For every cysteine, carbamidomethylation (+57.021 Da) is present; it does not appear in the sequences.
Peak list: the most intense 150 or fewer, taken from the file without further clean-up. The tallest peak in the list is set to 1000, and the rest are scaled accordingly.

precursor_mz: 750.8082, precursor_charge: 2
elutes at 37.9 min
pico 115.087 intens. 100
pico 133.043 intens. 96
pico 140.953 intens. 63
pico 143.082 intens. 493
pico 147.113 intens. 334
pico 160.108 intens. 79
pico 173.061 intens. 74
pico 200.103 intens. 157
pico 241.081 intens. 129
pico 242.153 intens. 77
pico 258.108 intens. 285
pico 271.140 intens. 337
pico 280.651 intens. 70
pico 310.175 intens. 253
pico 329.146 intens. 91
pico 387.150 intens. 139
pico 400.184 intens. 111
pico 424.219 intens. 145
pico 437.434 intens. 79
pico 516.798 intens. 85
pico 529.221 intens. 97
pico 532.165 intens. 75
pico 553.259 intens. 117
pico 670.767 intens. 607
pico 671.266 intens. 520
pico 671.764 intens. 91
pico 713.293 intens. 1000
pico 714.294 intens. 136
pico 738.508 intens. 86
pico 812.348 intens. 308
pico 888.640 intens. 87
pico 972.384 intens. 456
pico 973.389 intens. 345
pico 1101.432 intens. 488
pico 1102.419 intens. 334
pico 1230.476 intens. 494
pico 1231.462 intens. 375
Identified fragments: y1 +K at 147.113, y2 +Y at 310.175, y3 +N at 424.219, y4 +E at 553.259, y5 +C at 713.293, y7 +CV at 972.384, y8 +E at 1101.432, y9 +E at 1230.476, b2 +AA at 143.082, b3 +Q at 271.140, b4 +E at 400.184, b5 +E at 529.221, y10-H2O(2+) at 670.767, a2 at 115.087, AQ internal at 200.103, QE internal at 258.108, AQE internal at 329.146, QEE internal at 387.150, imm. C(cam) at 133.043, y10-H2O(2+) 13C at 671.266, y10-H2O(2+) 13C2 at 671.764, y5 13C at 714.294, y7 13C at 973.389
Putative peptide: AAQEECVCENYK (99%)
Modifications: only the fixed ones; Molecular formula: C60H93N17O24S2; Calculated monoisotopic mass: 1499.6021 Da; Mass error: -0.2 ppm; Bond coverage: 9 of 11; Protein match: Epithelial cell adhesion molecule (EPCAM, P16422); Residues: 22-33; Organism: Homo sapiens; Order not shown by the fragments: C6-V7

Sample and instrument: Species of origin: Homo sapiens. Recorded for this sample: strain: OVCAR3; material: exosomes from cell culture; health: epithelial ovarian cancer; method: Q Exactive LC-MS/MS. MS/MS fragmentation: HCD.